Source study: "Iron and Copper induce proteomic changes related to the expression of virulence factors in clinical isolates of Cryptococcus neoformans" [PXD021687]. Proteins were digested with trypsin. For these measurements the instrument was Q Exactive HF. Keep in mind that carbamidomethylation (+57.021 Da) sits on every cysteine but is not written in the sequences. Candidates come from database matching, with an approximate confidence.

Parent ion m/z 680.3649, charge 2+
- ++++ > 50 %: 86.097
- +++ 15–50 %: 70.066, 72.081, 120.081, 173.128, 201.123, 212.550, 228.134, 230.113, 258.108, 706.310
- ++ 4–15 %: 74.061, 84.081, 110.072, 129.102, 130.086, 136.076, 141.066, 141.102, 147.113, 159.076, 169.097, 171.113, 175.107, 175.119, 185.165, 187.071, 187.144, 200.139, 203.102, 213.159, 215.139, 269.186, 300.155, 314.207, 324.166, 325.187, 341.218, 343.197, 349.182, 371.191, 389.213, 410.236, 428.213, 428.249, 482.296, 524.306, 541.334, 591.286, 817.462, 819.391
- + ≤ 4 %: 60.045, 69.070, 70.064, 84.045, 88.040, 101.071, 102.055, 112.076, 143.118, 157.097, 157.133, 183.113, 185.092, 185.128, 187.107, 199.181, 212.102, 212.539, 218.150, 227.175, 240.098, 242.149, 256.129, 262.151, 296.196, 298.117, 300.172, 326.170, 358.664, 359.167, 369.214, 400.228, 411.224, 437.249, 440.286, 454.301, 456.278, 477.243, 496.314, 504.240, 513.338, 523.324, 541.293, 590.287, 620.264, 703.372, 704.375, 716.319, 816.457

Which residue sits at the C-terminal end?
R (arginine).

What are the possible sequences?
1. SLINLLDNQSSR - 0.99

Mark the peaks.
60.045 (a1), 84.045 (immonium Q-NH3), 86.097 (immonium L/I), 88.040 (immonium D), 101.071 (immonium Q), 173.128 (a2), 175.119 (y1), 183.113 (b2-H2O), 201.123 (b2), 262.151 (y2), 296.196 (b3-H2O), 314.207 (b3), 341.218 (LIN internal), 349.182 (y3), 410.236 (b4-H2O), 411.224 (b4-NH3), 428.249 (b4), 454.301 (LINL internal), 477.243 (y4), 513.338 (a5), 523.324 (b5-H2O), 524.306 (b5-NH3), 541.334 (b5), 591.286 (y5), 706.310 (y6), 819.391 (y7)
Likely co-fragmented peptide: LGAGEILLNSVDR, charge 2, m/z 678.88; its peaks: 171.113 (b2), 242.149 (b3), 389.213 (y3), 428.213 (b5), 590.287 (y5), 703.372 (y6), 816.457 (y7)